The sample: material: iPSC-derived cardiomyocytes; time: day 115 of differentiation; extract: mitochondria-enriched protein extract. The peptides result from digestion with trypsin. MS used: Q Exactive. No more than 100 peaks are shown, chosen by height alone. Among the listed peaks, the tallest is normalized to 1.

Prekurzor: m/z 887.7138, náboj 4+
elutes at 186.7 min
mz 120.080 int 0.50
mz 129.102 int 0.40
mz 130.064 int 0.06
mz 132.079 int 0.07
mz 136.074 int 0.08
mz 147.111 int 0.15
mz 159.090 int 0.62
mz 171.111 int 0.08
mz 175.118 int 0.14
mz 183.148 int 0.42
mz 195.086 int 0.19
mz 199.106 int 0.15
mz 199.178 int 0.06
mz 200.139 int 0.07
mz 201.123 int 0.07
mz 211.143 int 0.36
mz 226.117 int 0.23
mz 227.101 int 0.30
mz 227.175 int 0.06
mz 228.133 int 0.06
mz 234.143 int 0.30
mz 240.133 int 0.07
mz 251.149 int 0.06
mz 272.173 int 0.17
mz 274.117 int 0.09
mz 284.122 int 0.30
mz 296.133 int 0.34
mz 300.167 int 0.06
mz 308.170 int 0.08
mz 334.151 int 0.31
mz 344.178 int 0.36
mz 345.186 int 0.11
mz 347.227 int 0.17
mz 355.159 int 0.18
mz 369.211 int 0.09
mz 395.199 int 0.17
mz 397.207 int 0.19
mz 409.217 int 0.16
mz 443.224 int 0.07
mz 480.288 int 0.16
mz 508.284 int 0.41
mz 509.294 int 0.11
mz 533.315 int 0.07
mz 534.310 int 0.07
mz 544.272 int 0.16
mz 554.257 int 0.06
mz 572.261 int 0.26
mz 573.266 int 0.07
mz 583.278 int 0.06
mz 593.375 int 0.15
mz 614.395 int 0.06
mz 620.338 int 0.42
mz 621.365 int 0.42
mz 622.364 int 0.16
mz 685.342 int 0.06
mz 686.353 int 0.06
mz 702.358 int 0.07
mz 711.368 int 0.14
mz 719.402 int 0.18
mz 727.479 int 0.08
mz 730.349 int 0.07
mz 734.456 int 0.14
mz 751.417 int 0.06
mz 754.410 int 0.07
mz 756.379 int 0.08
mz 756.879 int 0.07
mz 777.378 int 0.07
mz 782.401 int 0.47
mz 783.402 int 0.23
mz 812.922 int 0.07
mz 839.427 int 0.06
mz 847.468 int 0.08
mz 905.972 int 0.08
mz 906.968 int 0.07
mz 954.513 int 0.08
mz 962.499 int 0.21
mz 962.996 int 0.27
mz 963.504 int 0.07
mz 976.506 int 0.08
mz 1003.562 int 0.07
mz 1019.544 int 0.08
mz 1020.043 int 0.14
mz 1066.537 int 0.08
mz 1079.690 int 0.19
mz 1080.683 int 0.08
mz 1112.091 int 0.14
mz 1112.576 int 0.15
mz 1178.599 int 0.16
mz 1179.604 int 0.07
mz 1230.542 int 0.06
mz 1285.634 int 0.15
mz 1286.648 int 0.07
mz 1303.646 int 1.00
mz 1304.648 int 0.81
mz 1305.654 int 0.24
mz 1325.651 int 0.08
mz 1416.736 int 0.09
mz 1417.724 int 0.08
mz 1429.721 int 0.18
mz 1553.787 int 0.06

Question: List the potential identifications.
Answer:
1. AKGGEEPLPEGLFWLLVTGHIPTEEQVSWLSK - 99%

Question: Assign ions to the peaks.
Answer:
b3-H2O++	120.080
y1-H2O	129.102
y1	147.111
imm(W)	159.090
b2	200.139
y2	234.143
b3-NH3	240.133
internal PEG	284.122
internal TGH	296.133
internal GHI	308.170
y3	347.227
internal VTGH	395.199
internal LPEG	397.207
internal TGHI	409.217
b5	443.224
y4	533.315
y9-H2O++	544.272
b6-H2O	554.257
b6	572.261
b6 isotope	573.266
y5	620.338
b20+++	711.368
y6	719.402
internal PEGLFW	730.349
a8	754.410
b14++	756.379
b14++ isotope	756.879
b8	782.401
b8 isotope	783.402
b15++	812.922
y7	847.468
y16++	905.972
y17++	962.499
y17++ isotope	962.996
y17++ 2nd isotope	963.504
y8	976.506
b20++	1066.537
y19++	1112.091
b12	1178.599
b12 isotope	1179.604
y11-H2O	1285.634
y11-H2O isotope	1286.648
y11	1303.646
y11 isotope	1304.648
y11 2nd isotope	1305.654
b13	1325.651
y12	1416.736
y13	1553.787